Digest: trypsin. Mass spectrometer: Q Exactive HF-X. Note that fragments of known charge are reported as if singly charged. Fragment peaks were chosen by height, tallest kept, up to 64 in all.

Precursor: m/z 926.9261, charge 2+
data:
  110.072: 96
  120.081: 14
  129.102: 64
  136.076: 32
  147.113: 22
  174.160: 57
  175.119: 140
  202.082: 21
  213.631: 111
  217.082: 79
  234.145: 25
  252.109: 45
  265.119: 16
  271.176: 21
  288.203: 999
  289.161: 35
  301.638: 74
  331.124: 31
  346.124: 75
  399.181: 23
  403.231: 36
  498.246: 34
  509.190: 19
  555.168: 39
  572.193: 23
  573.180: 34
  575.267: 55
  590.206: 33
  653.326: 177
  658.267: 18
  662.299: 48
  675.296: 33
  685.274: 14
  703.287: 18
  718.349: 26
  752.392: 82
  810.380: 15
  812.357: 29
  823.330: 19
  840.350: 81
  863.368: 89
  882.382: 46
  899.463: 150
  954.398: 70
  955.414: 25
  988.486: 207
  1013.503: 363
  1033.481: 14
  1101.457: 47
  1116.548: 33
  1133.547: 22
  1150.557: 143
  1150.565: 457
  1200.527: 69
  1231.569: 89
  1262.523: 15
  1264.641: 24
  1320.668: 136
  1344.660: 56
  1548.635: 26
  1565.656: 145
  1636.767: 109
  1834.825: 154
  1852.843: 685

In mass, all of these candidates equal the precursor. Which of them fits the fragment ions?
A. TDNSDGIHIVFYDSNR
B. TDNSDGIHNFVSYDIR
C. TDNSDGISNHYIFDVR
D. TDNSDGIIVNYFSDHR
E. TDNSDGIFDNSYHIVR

Option B. b and y ions that find a matching peak: 12 for A, 20 for B, 9 for C, 9 for D and 9 for E.

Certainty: 99%
Labelled peaks: 288.203 y2; 1852.843 p; 1150.565 y9; 1013.503 y8; 653.326 y5; 899.463 y7; 1565.656 b14; 175.119 y1; 1320.668 y11; 1636.767 y14; 110.072 immonium H; 752.392 y6; 840.350 b8; 217.082 b2; 954.398 b9; 1200.527 b11; 1101.457 b10; 252.109 internal-HN; 403.231 y3; 573.180 b6-17; 498.246 y8-18(2+); 675.296 a7; 590.206 b6; 136.076 immonium Y; 331.124 b3; 812.357 a8; 1548.635 b14-17; 718.349 y12(2+); 572.193 b6-18; 1133.547 y9-17; 202.082 internal-NS; 271.176 y2-17; 823.330 b8-17; 703.287 b7; 810.380 y14-17(2+); 685.274 b7-18; 120.081 immonium F